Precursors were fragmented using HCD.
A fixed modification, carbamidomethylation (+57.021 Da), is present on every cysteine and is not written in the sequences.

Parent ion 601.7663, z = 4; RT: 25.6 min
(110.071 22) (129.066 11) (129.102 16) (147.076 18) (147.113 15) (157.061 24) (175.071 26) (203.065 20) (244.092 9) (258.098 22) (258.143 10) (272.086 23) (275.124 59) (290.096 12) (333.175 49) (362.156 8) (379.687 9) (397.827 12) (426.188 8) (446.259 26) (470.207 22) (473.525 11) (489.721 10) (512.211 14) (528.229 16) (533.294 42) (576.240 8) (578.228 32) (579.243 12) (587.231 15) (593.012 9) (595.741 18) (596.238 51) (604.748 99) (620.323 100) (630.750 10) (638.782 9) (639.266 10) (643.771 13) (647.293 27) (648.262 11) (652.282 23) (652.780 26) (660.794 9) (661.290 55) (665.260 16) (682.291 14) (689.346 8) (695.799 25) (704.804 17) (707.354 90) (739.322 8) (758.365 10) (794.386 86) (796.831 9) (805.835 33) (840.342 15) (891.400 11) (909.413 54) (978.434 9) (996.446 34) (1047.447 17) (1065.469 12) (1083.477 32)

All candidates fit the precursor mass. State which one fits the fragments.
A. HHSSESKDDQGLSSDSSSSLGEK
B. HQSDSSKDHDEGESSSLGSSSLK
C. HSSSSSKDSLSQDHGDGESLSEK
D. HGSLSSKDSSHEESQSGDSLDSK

Answer: A
Ion types: b and y; matched: 23 for A, 1 for B, 1 for C and 3 for D.

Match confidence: 0.99
Peak identities: 147.113 = y1; 333.175 = y3; 446.259 = y4; 533.294 = y5; 620.323 = y6; 707.354 = y7; 794.386 = y8; 909.413 = y9; 996.446 = y10; 1083.477 = y11; 978.434 = y19^2; 1065.469 = y21^2; 275.124 = b2; 362.156 = b3; 578.228 = b5; 665.260 = b6; 512.211 = b9^2; 576.240 = b10^2; 604.748 = b11^2; 661.290 = b12^2; 704.804 = b13^2; 470.207 = b13^3; 805.835 = b15^2; 129.102 = y1-H2O; 258.143 = y2-H2O; 689.346 = y7-H2O; 891.400 = y9-H2O; 489.721 = y10-H2O^2; 595.741 = b11-H2O^2; 596.238 = b11-NH3^2; 652.282 = b12-H2O^2; 652.780 = b12-NH3^2; 695.799 = b13-H2O^2; 739.322 = b14-H2O^2; 796.831 = b15-H2O^2; 840.342 = b16-H2O^2; 147.076 = internal SS-CO; 157.061 = internal SS-H2O; 175.071 = internal SS; 203.065 = internal SD; 244.092 = internal DQ; 272.086 = internal SSD-H2O; 290.096 = internal SSD; 110.071 = H immonium